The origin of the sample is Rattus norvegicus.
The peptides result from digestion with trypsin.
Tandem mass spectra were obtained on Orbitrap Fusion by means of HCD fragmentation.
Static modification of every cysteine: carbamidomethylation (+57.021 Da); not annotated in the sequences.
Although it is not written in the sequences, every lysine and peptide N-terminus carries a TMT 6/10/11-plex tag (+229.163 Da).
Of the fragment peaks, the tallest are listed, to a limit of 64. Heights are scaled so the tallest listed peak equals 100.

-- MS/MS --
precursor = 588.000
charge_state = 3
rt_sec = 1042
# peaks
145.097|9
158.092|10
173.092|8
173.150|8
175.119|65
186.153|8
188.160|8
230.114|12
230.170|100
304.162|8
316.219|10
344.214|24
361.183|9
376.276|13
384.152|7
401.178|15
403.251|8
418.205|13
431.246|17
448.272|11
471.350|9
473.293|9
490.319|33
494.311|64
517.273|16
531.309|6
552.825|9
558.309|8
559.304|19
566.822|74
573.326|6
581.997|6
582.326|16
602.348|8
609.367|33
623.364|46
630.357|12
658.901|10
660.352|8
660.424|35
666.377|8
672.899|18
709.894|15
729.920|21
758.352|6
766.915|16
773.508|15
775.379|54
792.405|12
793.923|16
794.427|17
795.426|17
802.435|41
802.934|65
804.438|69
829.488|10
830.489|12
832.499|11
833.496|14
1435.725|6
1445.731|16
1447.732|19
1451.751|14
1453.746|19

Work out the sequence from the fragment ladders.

The precursor at m/z 588.000, charge 3+, has a neutral mass of 1760.978 Da.

The y series is read from the C-terminus and starts from water plus a proton (19.018):
y1 175.119: +156.101 = R
y2 304.162: +129.043 = E
y3 418.205: +114.043 = N
y4 517.273: +99.068 = V
y5 630.357: +113.084 = L/I
From the last y ion to the intact peptide (MH+): 1131.63 = an unassigned stretch

b ladder as read from the N-terminus, with a proton (1.007) as the base:
b1 344.214: +343.207 = N with the terminal +229.16
b2 431.246: +87.032 = S
b3 559.304: +128.058 = Q
b4 660.352: +101.048 = T
b5 775.379: +115.027 = D

Joining the ladders at b 775.379 and y 630.357: 357.26 = K(+229.16)

The peptide matched here is NSQTDKLVNER; its mass is calculated as 1760.979 Da. These steps cannot tell L from I.

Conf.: 0.99
Peak identities: whole tag 230.170, b_6^2 566.822, y_1 175.119, y_6^2 494.311, b_5 775.379, b_7^2 623.364, b_1 344.214, b_9^2 729.920, b_3 559.304, b_8^2 672.899, b_2 431.246, y_4 517.273, parent-17^3 582.326, y_10^2 709.894, y_3-17 401.178, y_3 418.205, int QT 230.114, y_5 630.357, y_1-17 158.092, a_1 316.219, int DK 473.293, int KL 471.350, a_2 403.251, b_4 660.352, b_6-17^2 558.309, y_9^2 666.377, y_8^2 602.348, y_2 304.162, parent-18^3 581.997, a_3 531.309, b_5-17 758.352